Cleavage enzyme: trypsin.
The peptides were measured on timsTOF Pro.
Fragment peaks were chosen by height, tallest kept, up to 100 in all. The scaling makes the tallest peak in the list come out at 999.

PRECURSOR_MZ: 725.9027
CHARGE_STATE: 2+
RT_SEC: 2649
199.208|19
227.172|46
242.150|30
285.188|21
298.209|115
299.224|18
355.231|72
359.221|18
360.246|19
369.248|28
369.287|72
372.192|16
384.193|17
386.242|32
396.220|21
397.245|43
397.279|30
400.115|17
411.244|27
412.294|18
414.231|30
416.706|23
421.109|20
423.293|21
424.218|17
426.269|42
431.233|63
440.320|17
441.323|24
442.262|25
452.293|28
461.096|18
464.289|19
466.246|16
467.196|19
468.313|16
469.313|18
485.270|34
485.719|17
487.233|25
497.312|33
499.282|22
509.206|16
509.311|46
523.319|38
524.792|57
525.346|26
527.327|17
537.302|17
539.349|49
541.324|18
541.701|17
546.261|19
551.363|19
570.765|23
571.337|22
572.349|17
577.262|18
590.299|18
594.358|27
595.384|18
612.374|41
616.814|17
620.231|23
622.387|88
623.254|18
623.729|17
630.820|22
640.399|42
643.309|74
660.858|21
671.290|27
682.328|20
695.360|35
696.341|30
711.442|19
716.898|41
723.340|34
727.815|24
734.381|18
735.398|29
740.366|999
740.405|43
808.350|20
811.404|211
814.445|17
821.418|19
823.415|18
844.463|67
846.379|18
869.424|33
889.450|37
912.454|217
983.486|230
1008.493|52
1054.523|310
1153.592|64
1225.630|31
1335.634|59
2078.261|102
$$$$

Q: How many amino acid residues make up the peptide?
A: Residues: 15.

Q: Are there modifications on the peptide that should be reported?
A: No modification to report.

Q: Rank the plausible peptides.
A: LLAVAATAPPDAANR (confidence 99%)

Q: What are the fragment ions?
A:
740.366	y7
1054.523	y11
983.486	y10
912.454	y9
811.404	y8
298.209	b3
622.387	b7-H2O
643.309	y6
369.287	a4
355.231	int(LAVA)
1153.592	y12
431.233	y4
539.349	b6
227.172	b2
640.399	b7
716.898	precursor-H2O^2
723.340	y7-NH3
397.279	b4
242.150	int(AVA)
660.858	y14-NH3^2
711.442	b8
546.261	y5
440.320	a5
468.313	b5
Probable co-eluting peptide: TVQIGESVTINC(cam)K, 2+, precursor 724.87. Ions: b4 442.262, b5 499.282, y6 734.381, y7 821.418